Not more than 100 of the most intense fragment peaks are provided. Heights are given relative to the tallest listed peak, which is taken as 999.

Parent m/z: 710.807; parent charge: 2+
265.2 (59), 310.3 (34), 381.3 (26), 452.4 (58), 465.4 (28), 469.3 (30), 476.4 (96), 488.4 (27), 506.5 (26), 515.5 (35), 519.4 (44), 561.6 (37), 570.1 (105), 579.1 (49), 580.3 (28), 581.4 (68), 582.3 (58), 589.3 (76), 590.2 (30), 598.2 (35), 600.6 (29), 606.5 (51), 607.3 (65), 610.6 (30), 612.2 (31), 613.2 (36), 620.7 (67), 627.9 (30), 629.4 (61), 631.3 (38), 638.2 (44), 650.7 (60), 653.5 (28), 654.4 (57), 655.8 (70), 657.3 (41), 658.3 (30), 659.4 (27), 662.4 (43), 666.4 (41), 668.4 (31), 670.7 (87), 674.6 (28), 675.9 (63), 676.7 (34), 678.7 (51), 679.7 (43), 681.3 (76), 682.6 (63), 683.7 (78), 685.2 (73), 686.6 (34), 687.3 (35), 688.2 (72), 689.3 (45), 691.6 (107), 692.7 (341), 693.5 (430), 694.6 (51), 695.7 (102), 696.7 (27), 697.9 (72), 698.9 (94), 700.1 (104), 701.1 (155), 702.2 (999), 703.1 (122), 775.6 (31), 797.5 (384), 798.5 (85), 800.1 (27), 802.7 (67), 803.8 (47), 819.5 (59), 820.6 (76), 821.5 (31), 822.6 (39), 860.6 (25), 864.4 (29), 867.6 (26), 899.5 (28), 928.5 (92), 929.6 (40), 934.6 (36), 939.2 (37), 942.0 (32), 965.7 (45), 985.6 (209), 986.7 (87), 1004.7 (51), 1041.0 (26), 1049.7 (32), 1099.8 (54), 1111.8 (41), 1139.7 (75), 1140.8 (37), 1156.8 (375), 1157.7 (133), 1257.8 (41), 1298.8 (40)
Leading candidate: YTGNGMSEEAAYK
P(correct): 99%
Modified residues: none; Calculated monoisotopic mass: 1419.5976 Da; Matched intensity: 44%; Bond coverage: 8 of 12; Species: Selaginella moellendorffii; Stretches of unproven order: Y1-T2, G3-N4, S7-E8, Y12-K13
Peak annotations:
| m/z | ion |
|---|---|
| 265.2 | b2 |
| 310.3 | y2 |
| 381.3 | y3 |
| 452.4 | y4 |
| 476.4 | b5-NH3 |
| 570.1 | y11-H2O^2 |
| 581.4 | y5 |
| 607.3 | b6-NH3 |
| 693.5 | b7-H2O or y6-NH3 |
| 702.2 | prec-H2O^2 |
| 797.5 | y7 |
| 798.5 | y7+i |
| 928.5 | y8 |
| 929.6 | y8+i |
| 985.6 | y9 |
| 986.7 | y9+i |
| 1156.8 | y11 |
| 1157.7 | y11+i |

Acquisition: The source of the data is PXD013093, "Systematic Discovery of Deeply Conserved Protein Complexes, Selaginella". The sample is from Selaginella moellendorffii. Experimental condition: run type: fraction series; material: green tissue; extract: native protein extract, size exclusion chromatography; fraction: SEC fraction 26. Enzymatic digestion was performed using trypsin. The measurements were made on Orbitrap Fusion Lumos. MS2 resolution: low (0.5 m/z tolerance).